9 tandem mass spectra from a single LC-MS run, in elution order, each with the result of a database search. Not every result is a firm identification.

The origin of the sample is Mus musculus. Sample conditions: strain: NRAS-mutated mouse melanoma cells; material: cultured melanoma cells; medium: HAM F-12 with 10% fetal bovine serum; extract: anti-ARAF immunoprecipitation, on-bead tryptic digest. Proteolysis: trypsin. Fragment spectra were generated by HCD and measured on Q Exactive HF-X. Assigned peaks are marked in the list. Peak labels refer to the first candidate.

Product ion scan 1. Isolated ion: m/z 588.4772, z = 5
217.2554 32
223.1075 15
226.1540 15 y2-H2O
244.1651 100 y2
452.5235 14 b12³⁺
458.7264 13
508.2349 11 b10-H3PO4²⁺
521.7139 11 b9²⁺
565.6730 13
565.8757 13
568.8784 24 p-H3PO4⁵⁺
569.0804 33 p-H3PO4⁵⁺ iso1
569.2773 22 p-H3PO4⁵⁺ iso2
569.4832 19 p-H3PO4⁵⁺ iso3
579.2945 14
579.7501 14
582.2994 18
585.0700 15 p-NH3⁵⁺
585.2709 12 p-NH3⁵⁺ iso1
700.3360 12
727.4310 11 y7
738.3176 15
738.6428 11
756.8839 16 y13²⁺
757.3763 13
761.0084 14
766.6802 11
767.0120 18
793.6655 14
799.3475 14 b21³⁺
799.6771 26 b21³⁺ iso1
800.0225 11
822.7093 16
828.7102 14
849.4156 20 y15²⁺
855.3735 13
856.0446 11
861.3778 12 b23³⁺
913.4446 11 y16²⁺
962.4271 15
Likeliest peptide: RSVS[Phospho]HGSNHAQNAEEQRNEPSVSIPK
How sure: 0.30
Runners-up: RSVSHGS[Phospho]NHAQNAEEQRNEPSVSIPK (0.30); RS[Phospho]VSHGSNHAQNAEEQRNEPSVSIPK (0.25)
The peaks do not settle the modification site.

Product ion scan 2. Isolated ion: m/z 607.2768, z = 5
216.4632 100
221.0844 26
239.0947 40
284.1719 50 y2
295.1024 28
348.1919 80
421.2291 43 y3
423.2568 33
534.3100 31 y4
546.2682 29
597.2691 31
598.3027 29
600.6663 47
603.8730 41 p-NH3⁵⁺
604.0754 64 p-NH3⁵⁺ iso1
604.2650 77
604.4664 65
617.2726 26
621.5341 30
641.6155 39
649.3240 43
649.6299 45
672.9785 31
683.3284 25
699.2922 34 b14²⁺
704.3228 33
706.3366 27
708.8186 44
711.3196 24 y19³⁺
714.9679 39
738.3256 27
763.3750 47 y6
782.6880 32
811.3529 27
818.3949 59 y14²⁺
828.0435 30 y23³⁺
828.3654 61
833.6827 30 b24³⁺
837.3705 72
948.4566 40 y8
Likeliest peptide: NSSYVHGGVDASGKPQEAVYGQNDIHHK plus a calcium ion in place of two protons (+37.947 Da), site not determined
How sure: 0.40

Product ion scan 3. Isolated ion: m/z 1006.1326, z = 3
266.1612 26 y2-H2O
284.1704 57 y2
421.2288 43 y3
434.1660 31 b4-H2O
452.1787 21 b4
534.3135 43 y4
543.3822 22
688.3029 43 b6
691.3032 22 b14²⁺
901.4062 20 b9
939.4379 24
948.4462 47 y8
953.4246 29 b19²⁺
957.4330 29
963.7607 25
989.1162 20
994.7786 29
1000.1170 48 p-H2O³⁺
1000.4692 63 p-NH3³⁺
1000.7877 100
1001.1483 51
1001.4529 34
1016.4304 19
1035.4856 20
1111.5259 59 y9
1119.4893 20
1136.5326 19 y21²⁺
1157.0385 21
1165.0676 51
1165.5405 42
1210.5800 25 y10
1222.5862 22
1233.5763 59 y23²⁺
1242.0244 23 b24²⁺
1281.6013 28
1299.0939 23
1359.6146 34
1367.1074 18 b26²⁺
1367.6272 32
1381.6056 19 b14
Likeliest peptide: NSSYVHGGVDASGKPQEAVYGQNDIHHK plus a sodium ion in place of a proton (+21.982 Da), site not determined
How sure: 0.40

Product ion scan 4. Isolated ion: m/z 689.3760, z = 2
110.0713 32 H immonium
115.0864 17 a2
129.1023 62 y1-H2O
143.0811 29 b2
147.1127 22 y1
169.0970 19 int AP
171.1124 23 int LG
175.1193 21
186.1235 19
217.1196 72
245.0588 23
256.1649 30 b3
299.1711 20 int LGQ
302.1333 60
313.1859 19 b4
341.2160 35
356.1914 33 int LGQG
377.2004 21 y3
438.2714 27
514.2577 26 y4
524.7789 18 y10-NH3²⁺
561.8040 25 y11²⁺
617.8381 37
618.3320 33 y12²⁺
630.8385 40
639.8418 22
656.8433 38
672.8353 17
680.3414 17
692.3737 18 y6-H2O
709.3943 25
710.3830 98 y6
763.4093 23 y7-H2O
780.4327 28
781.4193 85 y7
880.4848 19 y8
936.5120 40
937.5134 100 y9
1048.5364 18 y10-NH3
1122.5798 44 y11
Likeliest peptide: AALGQGVAPVHTQ[Deamidated]K
How sure: 0.98

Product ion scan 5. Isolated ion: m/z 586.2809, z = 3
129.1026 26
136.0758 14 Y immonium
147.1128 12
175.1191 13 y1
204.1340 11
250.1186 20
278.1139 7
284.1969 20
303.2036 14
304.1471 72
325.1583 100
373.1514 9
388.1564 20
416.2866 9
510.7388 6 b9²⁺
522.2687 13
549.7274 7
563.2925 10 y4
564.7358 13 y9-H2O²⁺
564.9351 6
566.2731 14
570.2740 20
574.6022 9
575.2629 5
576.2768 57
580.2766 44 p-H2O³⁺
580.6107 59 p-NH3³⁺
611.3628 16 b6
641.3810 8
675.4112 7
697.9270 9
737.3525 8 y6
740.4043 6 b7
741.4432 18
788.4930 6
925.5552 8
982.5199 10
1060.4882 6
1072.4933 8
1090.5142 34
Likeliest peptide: AAQLAREIESSPQYR, carrying a calcium ion in place of two protons (+37.947 Da) at an undetermined site
How sure: 0.40

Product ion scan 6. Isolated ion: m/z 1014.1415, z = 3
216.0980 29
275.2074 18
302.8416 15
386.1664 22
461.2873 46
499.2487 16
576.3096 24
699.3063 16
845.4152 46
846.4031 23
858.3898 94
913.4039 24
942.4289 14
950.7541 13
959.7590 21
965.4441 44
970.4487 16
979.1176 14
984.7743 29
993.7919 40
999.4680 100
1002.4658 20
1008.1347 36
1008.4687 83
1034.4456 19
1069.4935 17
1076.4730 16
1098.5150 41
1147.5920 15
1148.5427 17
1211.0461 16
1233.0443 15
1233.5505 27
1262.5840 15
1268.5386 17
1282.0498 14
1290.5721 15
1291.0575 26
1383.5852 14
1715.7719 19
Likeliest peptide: not identified

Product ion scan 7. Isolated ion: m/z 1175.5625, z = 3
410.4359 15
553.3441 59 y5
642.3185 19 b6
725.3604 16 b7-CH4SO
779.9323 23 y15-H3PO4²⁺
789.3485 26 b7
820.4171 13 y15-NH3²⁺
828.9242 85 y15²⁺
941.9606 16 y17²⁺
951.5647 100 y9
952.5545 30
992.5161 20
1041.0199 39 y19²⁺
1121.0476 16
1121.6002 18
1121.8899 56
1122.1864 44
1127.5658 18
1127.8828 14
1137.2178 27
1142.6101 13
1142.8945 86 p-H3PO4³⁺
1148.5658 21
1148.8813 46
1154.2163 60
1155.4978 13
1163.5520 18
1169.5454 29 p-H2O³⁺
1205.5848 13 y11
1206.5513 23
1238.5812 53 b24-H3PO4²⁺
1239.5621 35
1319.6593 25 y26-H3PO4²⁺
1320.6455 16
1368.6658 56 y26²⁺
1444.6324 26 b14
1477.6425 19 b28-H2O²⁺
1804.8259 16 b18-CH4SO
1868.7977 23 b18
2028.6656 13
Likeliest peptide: KEQAGQM[Oxidation]PETAAGEPTPEPPRTSS[Phospho]PTSLPPLAR
How sure: 0.85

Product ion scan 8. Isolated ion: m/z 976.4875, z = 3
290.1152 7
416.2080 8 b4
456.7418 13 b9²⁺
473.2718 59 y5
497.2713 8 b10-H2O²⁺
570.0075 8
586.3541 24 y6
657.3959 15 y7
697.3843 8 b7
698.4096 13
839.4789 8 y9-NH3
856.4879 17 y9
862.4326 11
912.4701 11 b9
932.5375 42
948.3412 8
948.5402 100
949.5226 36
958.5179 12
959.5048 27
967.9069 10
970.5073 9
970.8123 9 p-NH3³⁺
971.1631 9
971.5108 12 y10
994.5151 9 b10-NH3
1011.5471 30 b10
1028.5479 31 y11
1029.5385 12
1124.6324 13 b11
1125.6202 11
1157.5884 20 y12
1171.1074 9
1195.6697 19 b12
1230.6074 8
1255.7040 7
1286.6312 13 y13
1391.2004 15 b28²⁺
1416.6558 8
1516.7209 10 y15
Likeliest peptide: KSAEPLANTVLASETEEEGN[Deamidated]AQALGPTAK
How sure: 0.98

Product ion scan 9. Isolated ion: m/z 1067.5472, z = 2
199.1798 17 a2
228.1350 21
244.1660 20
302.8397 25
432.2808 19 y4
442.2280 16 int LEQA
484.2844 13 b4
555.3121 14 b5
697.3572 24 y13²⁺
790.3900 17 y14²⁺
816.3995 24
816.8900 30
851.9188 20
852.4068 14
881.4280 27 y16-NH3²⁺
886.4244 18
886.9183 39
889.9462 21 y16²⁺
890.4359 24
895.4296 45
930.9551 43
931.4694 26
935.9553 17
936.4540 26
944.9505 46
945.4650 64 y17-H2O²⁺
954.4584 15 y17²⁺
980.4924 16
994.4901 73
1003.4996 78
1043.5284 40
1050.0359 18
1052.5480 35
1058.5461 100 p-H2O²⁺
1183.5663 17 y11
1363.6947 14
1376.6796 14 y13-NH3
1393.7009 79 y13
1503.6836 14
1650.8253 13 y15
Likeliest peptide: LLEQAWPLSEAQVQASVVK plus a calcium ion in place of two protons (+37.947 Da), site not determined
How sure: 0.40